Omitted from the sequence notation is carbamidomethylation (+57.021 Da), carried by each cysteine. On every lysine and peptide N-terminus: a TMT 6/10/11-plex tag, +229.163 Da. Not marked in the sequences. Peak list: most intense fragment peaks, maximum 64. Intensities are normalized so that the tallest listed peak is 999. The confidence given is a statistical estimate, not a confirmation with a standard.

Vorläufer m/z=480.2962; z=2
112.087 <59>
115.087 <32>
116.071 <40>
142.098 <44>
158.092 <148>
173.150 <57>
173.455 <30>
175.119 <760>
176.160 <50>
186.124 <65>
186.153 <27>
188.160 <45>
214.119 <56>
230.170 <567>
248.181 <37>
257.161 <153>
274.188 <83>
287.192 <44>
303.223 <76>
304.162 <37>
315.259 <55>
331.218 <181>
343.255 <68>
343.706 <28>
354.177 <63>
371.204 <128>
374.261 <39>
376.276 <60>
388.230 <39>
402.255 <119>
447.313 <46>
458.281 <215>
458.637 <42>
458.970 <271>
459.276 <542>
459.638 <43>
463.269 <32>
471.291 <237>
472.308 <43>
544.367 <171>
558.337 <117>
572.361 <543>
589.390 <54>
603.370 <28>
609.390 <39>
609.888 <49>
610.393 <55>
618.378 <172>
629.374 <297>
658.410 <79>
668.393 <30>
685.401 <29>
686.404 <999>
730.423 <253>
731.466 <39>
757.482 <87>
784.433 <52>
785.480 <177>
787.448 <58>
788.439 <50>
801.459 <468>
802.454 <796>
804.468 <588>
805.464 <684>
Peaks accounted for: 175.119 = y1 +R; 274.188 = y2 +V; 388.230 = y3 +N; 558.337 = y5 +GI; 629.374 = y6 +A; 331.218 = b1 +T; 402.255 = b2 +A; 459.276 = b3 +G; 572.361 = b4 +I; 686.404 = b5 +N; 785.480 = b6 +V; 158.092 = y1-NH3; 257.161 = y2-NH3; 371.204 = y3-NH3; 668.393 = b5-H2O; 303.223 = a1; 374.261 = a2; 544.367 = a4; 658.410 = a5; 757.482 = a6; 471.291 = parent-H2O++; 186.124 = int NV-CO; 214.119 = int NV; 112.087 = R-NH3 immonium; 230.170 = cleaved tag
Candidate peptides:
* TAGINVR, 99%
Theoretical neutral mass: 958.5763 Da | Mass error: +1.6 ppm | Protein: T-complex protein 1 subunit delta (CCT4, P50991) | Protein positions: 490-496 | Protein's organism: Homo sapiens

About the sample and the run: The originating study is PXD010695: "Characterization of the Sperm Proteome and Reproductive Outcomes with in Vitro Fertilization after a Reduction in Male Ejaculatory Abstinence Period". Species sampled: Homo sapiens. Sample conditions: material: sperm from semen; clinical group: normal. For digestion, trypsin was used. Recorded with HCD fragmentation (instrument: Orbitrap Fusion).